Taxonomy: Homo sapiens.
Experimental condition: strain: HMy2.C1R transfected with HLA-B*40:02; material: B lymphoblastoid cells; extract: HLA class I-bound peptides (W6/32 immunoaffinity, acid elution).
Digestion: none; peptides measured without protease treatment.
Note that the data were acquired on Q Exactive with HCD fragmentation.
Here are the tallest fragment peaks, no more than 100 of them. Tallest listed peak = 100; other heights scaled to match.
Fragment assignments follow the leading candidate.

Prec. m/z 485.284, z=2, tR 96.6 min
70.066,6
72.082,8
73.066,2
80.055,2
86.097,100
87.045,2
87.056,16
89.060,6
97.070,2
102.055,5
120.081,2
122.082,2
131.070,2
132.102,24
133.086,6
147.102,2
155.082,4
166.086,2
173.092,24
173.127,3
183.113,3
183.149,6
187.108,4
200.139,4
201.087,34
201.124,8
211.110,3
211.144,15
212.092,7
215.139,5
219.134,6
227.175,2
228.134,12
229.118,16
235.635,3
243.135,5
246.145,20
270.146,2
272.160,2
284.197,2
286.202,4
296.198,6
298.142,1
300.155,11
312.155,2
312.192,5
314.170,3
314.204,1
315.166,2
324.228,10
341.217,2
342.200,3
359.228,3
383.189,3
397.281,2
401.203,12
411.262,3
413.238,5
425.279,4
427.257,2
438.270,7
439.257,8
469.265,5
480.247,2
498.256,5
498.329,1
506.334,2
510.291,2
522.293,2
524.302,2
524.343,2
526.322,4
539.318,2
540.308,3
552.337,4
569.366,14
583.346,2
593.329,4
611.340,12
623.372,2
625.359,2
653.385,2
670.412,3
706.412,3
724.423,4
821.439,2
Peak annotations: 132.10 y1 +L; 246.15 y2 +N; 359.23 y3 +L; 569.37 y5 +PL; 670.41 y6 +T; 201.09 b2 +AE; 300.16 b3 +V; 401.20 b4 +T; 498.26 b5 +P; 611.34 b6 +L; 724.42 b7 +L; 228.13 y2-H2O; 229.12 y2-NH3; 341.22 y3-H2O; 342.20 y3-NH3; 552.34 y5-NH3; 653.39 y6-NH3; 383.19 b4-H2O; 480.25 b5-H2O; 593.33 b6-H2O; 706.41 b7-H2O; 821.44 b8-NH3; 173.09 a2; 272.16 a3; 583.35 a6; 173.13 VT-CO internal; 183.11 VT-H2O internal; 183.15 PL-CO internal; 201.12 VT internal; 211.14 PL internal; 227.18 LL internal; 312.19 TPL internal; 324.23 PLL internal; 411.26 VTPL internal; 425.28 TPLL internal; 438.27 PLLN internal; 70.07 imm P; 72.08 imm V; 86.10 imm L/I; 87.06 imm N; 102.06 imm E
Top hit: AEVTPLLNL (prob. 99%)
Modifications: none
Calculated mass: 968.5542 Da
Cleavages seen: 7 of 8
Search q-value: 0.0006
Taxon: Homo sapiens
Precursor neutral mass: 968.553 Da